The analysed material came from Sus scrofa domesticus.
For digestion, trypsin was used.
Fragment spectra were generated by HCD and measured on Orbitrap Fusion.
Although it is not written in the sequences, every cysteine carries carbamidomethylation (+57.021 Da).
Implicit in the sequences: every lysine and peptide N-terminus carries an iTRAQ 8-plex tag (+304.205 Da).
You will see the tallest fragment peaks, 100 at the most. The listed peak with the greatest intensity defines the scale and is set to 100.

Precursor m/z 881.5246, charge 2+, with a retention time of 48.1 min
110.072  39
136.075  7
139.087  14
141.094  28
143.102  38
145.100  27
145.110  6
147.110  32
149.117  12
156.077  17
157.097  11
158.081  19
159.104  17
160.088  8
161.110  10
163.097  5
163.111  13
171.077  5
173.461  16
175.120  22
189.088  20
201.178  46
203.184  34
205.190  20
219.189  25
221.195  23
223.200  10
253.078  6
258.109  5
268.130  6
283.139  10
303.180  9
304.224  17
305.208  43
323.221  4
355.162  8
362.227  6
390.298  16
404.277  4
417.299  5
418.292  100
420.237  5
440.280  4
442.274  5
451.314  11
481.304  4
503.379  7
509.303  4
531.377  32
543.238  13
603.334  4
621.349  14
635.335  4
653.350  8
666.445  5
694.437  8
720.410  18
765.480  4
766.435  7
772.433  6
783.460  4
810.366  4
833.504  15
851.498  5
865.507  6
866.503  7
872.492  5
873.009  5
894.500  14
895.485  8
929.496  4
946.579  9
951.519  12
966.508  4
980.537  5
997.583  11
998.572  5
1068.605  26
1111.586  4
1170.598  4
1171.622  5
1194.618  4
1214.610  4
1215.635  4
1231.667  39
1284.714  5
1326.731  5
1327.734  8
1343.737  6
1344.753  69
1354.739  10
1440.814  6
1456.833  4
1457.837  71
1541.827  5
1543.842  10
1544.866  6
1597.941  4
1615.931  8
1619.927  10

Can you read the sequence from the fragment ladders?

Precursor m/z 881.5246, charge 2+, neutral mass 1761.035 Da.

y series, read from the C-terminus, beginning at water plus a proton (19.018):
y1 175.120: +156.102 = R
y2 303.180: +128.060 = Q
y? 997.583: +694.403 = a stretch of undetermined residues
y? 1068.605: +71.022 = A
y? 1231.667: +163.062 = Y
y? 1344.753: +113.086 = L/I
MH+ minus the last y ion: 417.29 = L/I with the terminal +304.21

Reading the b ions from the N-terminus, with a proton (1.007) as the start:
b1 418.292: +417.285 = L/I with the terminal +304.21
b2 531.377: +113.085 = L/I
b3 694.437: +163.060 = Y
b4 765.480: +71.043 = A

These steps get as far as LLYA[gap 694.403]QR, leaving the gaps open. L = Leu or Ile.

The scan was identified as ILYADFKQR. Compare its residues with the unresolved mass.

The gap of 694.403 is DFK[iTRAQ8plex], calculated 694.396.
Whole peptide: calculated 1761.040 Da, measured 1761.035.

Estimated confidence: strong, 95%
Marked peaks:
y1 175.12
y2 303.18
y5 997.58
y6 1068.61
y7 1231.67
y8 1344.75
b1 418.29
b2 531.38
b3 694.44
b4 765.48
y4-NH3 865.51
y5-NH3 980.54
y8-H2O 1326.73
y8-NH3 1327.73
a1 390.30
a2 503.38
a3 666.45
precursor-NH3^2 873.01
internal ADFK 766.44
immonium Y 136.08
y4-NH3 iso1 866.50